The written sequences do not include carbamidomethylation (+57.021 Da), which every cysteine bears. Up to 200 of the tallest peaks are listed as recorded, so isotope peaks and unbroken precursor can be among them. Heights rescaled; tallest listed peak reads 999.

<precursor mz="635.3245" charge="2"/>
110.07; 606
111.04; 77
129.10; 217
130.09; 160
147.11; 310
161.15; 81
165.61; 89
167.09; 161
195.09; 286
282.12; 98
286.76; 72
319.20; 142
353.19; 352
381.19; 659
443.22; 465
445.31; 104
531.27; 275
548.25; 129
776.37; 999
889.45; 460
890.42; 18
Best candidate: VSGHIASSPDTAK (0.90)
Share of listed intensity explained: 82%; Cleavages seen: 5 of 12; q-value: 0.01; From protein: Lipoprotein (HMPREF9195_00249, A0AA87NRG9); Measured neutral mass: 1268.634 Da
Peak assignments: 110.07 H immonium; 129.10 y1-H2O; 130.09 y1-NH3; 147.11 y1; 167.09 int GH-CO; 195.09 int GH; 282.12 int SGH; 319.20 y3; 353.19 a4; 381.19 b4; 531.27 y5; 776.37 y8; 889.45 y9

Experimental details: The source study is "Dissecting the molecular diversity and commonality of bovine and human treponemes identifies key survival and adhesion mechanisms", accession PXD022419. Experimental condition: material: cell pellet. Digest: trypsin. The peptides were measured on Q Exactive.